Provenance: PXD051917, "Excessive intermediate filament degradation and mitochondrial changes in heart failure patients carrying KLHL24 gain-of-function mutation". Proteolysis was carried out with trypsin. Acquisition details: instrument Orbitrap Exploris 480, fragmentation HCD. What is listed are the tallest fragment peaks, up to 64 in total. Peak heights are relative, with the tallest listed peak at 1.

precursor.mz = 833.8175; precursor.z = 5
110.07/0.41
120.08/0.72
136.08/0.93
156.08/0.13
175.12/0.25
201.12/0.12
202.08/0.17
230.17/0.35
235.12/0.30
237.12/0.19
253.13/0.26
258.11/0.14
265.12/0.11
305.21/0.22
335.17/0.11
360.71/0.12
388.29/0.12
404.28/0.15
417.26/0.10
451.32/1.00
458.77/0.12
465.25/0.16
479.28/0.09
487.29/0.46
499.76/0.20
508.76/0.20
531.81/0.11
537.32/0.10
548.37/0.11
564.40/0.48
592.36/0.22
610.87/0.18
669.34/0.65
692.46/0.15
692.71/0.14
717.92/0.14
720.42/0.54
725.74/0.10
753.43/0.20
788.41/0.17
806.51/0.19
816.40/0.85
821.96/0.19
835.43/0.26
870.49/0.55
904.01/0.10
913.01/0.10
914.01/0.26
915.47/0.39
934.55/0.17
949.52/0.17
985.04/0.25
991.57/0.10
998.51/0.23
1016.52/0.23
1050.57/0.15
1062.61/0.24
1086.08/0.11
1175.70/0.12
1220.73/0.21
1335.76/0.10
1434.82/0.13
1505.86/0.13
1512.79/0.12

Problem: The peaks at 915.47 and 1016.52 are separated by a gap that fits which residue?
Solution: The step is 101.05; threonine (T) has residue mass 101.05 and matches it.

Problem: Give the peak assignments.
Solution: 175.12: y1 +R; 1220.73: y8; 610.87: y8++; 1335.76: y9 +D; 1434.82: y10 +V; 717.92: y10++; 1505.86: y11 +A; 753.43: y11++; 821.96: y12++ +H; 870.49: y13++ +P; 914.01: y14++ +S; 949.52: y15++ +A; 985.04: y16++ +A; 1050.57: y17++ +M; 1086.08: y18++ +A; 465.25: b1 +(+304.21)-C(+57.02); 669.34: b3 +FG; 816.40: b4 +F; 915.47: b5 +V; 1016.52: b6 +T; 998.51: b6-H2O; 788.41: a4; 201.12: internal-VT; 202.08: internal-SN; 235.12: internal-PH; 237.12: internal-TY-CO; 258.11: internal-ADA; 265.12: internal-TY; 110.07: Imm-H; 120.08: Imm-F; 136.08: Imm-Y; 305.21: whole tag

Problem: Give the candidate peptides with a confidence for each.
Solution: (+304.21)-C(+57.02)FGFVTYSNVEEADAAMAASPHAVDGNTVELK(+304.21)R
Probability: 99%
Likely also present: (+304.21)-SSIQITGALEDQM(+15.99)NQLK(+304.21), 3+, precursor 834.12. Ions: 451.32: y1; 479.28: b2; 564.40: y2; 592.36: b3; 692.46: y3; 720.42: b4; 806.51: y4; 934.55: b6; 991.57: b7; 1062.61: b8; 1175.70: b9